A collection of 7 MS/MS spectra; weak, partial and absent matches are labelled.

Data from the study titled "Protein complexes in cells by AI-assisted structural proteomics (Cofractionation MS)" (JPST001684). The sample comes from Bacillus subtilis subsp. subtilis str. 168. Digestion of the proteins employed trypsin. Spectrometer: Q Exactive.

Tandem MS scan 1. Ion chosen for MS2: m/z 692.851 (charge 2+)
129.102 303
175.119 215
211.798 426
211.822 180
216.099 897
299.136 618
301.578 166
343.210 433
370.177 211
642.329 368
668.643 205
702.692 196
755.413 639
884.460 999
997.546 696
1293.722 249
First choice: unidentified

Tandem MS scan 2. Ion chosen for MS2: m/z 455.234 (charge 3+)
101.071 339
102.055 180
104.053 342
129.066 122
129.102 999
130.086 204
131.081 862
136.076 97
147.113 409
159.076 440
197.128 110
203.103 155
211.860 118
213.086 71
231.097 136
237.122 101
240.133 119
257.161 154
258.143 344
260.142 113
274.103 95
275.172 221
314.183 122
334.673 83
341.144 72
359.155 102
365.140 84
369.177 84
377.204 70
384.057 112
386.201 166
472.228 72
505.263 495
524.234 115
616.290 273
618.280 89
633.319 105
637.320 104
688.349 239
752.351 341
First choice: MKTEQLQTEQK (98%)
Fragment annotation: 147.113 -> y(1) +K, 275.172 -> y(2) +Q, 505.263 -> y(4) +TE, 633.319 -> y(5) +Q, 260.142 -> b(2) +MK, 129.102 -> y(1)-H2O, 130.086 -> y(1)-NH3, 257.161 -> y(2)-H2O, 258.143 -> y(2)-NH3, 386.201 -> y(3)-H2O, 616.290 -> y(5)-NH3, 472.228 -> b(4)-H2O, 341.144 -> internal-TEQ-H2O, 359.155 -> internal-TEQ, 101.071 -> imm. Q, 102.055 -> imm. E, 104.053 -> imm. M

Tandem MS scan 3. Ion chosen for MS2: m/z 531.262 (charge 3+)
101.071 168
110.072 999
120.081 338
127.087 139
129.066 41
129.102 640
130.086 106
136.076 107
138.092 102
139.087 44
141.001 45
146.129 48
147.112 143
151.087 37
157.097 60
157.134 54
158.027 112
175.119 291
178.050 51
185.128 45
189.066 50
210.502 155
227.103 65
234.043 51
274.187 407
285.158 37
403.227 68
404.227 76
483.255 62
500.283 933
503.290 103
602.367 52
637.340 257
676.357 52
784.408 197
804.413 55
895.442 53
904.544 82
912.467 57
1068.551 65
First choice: unknown

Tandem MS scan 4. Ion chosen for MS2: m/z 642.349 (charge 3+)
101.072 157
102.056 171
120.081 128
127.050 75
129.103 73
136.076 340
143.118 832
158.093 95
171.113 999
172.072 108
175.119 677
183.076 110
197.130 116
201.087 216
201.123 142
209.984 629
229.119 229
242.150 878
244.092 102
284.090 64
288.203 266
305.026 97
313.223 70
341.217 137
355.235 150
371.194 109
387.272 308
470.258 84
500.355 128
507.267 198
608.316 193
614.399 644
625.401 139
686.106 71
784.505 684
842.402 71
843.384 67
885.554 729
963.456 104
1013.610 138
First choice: unidentified

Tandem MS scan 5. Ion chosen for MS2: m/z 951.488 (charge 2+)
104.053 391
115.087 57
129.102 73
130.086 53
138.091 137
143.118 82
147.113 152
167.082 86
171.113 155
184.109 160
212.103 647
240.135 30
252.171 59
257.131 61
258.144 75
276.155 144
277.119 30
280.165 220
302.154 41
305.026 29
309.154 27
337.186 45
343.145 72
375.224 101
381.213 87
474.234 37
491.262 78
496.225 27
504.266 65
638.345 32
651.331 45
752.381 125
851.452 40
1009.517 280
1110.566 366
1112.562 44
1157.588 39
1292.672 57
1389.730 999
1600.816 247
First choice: no confident match

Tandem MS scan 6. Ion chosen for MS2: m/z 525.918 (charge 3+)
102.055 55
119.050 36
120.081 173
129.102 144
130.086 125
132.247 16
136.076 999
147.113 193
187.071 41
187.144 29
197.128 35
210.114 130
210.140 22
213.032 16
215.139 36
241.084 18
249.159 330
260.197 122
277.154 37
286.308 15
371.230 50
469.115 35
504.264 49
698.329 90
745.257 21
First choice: unknown

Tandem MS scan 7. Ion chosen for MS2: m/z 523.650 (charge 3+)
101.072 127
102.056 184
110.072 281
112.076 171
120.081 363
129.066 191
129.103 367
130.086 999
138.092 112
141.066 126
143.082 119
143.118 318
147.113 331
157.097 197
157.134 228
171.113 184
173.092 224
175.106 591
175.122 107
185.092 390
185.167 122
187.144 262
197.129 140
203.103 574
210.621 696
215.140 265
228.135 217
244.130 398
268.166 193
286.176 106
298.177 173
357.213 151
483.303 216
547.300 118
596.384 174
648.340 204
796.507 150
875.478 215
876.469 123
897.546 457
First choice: not identified